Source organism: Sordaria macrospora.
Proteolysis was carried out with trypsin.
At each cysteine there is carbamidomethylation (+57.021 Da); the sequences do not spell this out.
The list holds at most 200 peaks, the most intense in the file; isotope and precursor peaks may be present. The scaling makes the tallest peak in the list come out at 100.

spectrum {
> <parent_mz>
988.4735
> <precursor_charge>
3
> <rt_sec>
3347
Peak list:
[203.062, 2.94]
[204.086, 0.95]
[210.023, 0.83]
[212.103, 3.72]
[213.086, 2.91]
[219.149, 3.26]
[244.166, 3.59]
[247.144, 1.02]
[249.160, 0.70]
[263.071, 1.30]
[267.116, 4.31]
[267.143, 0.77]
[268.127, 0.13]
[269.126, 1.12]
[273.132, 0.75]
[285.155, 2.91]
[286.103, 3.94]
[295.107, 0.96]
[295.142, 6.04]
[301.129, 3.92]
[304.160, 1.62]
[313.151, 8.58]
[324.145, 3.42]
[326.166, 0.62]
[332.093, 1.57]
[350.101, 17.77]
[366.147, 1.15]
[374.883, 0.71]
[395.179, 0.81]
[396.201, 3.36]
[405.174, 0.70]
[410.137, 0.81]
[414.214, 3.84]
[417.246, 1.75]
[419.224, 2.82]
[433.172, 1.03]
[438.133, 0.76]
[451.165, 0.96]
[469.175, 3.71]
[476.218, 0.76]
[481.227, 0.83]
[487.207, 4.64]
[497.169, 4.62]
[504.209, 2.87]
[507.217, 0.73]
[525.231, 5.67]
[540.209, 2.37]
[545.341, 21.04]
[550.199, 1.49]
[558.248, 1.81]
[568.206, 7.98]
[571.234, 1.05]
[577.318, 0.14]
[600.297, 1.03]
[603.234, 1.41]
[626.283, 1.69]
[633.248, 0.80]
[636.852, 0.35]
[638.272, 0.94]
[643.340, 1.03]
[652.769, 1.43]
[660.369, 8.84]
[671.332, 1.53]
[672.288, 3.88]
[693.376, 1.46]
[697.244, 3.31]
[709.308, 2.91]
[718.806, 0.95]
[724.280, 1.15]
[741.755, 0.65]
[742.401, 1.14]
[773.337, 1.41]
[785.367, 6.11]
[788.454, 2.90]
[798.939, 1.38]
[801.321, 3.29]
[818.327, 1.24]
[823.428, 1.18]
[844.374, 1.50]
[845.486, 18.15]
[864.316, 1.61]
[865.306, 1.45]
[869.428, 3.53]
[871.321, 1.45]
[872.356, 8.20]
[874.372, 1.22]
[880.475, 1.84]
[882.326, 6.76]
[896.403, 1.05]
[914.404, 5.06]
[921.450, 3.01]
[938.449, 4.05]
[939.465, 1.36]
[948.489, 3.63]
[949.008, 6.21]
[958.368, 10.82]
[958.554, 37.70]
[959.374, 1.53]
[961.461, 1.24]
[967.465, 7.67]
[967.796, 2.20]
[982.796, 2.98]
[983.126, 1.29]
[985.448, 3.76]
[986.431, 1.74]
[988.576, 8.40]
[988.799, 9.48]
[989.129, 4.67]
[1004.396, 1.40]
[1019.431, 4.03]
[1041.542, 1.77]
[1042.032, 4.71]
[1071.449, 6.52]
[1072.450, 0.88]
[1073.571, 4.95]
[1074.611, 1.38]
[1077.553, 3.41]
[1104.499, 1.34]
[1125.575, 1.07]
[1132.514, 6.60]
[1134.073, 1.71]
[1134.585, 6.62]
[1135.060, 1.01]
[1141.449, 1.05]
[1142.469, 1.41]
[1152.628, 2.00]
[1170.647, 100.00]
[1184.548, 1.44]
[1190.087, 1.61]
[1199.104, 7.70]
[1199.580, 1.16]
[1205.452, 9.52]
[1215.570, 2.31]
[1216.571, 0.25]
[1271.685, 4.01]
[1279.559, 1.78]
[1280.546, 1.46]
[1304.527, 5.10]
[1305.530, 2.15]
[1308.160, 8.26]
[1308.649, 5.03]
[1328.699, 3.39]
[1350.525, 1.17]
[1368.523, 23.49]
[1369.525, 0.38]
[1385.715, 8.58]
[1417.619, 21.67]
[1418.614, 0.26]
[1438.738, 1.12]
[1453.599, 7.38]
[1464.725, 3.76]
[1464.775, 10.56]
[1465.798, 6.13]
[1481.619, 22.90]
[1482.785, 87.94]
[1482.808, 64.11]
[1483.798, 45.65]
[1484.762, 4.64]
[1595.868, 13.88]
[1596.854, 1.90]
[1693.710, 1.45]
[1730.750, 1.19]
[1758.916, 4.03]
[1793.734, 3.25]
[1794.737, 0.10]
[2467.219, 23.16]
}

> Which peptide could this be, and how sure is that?
SDM[+15.9949]FAENAWHYIPGGTPDLGKDKIER
Confidence: secure, 99%

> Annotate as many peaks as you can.
304.160 (y2 +ER) | 417.246 (y3 +I) | 545.341 (y4 +K) | 660.369 (y5 +D) | 788.454 (y6 +K) | 845.486 (y7 +G) | 958.554 (y8 +L) | 1073.571 (y9 +D) | 1170.647 (y10 +P) | 1271.685 (y11 +T) | 1328.699 (y12 +G) | 1385.715 (y13 +G) | 693.376 (y13++) | 1482.785 (y14 +P) | 1595.868 (y15 +I) | 1758.916 (y16 +Y) | 948.489 (y17++ +H) | 1041.542 (y18++ +W) | 1134.073 (y20++ +NA) | 2467.219 (y22 +AE) | 203.062 (b2 +SD) | 350.101 (b3 +M[+15.9949]) | 497.169 (b4 +F) | 568.206 (b5 +A) | 697.244 (b6 +E) | 882.326 (b8 +NA) | 1205.452 (b10 +WH) | 603.234 (b10++) | 1368.523 (b11 +Y) | 1481.619 (b12 +I) | 1793.734 (b16) | 643.340 (y5-NH3) | 1152.628 (y10-H2O) | 577.318 (y10-NH3++) | 1464.775 (y14-H2O) | 1125.575 (y20-NH3++) | 1190.087 (y21-NH3++) | 286.103 (b3-CH4SO) | 332.093 (b3-H2O) | 433.172 (b4-CH4SO) | 504.209 (b5-CH4SO) | 550.199 (b5-H2O) | 633.248 (b6-CH4SO) | 818.327 (b8-CH4SO) | 864.316 (b8-H2O) | 865.306 (b8-NH3) | 1304.527 (b11-CH4SO) | 1350.525 (b11-H2O) | 1417.619 (b12-CH4SO) | 469.175 (a4) | 540.209 (a5) | 982.796 (parent-NH3+++) | 212.103 (int(PGG)) | 213.086 (int(PD)) | 263.071 (int(DM[+15.9949])) | 267.116 (int(M[+15.9949]F-CO)) | 273.132 (int(HY-CO)) | 295.107 (int(M[+15.9949]F)) | 301.129 (int(HY)) | 313.151 (int(PGGT)) | 324.145 (int(WH)) | 366.147 (int(M[+15.9949]FA)) | 395.179 (int(AWH)) | 410.137 (int(DM[+15.9949]F)) | 414.214 (int(HYI)) | 487.207 (int(WHY)) | 525.231 (int(PGGTPD)) | 983.126 (parent-NH3+++ isotope) | 1305.530 (b11-CH4SO isotope) | 1369.525 (b11 isotope) | 1418.614 (b12-CH4SO isotope) | 1483.798 (y14 isotope) | 1794.737 (b16 isotope)